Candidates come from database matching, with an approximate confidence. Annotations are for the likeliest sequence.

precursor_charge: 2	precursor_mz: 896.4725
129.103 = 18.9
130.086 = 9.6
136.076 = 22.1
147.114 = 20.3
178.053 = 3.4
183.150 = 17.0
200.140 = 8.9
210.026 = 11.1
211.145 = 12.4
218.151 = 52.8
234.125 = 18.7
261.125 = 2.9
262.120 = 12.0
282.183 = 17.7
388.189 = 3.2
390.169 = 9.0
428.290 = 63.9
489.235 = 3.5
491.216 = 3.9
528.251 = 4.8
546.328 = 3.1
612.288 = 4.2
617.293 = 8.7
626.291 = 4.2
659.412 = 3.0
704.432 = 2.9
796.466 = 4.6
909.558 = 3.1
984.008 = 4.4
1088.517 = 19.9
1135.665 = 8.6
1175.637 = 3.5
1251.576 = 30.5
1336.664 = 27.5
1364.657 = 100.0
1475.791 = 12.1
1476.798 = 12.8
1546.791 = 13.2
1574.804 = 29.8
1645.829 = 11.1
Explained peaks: 147.114: y1; 218.151: y2; 428.290: y4; 704.432: y6; 1175.637: y10; 388.189: b3; 489.235: b4; 617.293: b6; 1088.517: b10; 1251.576: b11; 626.291: b11 2+; 1364.657: b12; 1574.804: b14; 1645.829: b15; 129.103: y1-H2O; 130.086: y1-NH3; 200.140: y2-H2O; 528.251: b5-H2O; 1336.664: a12; 1546.791: a14; 183.150: internal LP-CO; 211.145: internal LP; 282.183: internal PIA; 136.076: Imm-Y
Interpretation: [Gln->pyro-Glu]-QLYTGAAERDYLPIAK, 90%
Precursor error: +5.7 ppm
Intensity explained: 81%
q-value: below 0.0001
Precursor neutral mass: 1790.930 Da
Residues the ladder does not order: Q1-Y3, G5-A6, A7-D10, P13-I14
Probable co-eluting peptide: NFTGVDSPYETPENPEIHLQTLGK/3 at m/z 896.11, with 262.120: b2; 546.328: y5; 659.412: y6; 909.558: y8; 1475.791: y13

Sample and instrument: The digestion used trypsin. Instrument: Q Exactive.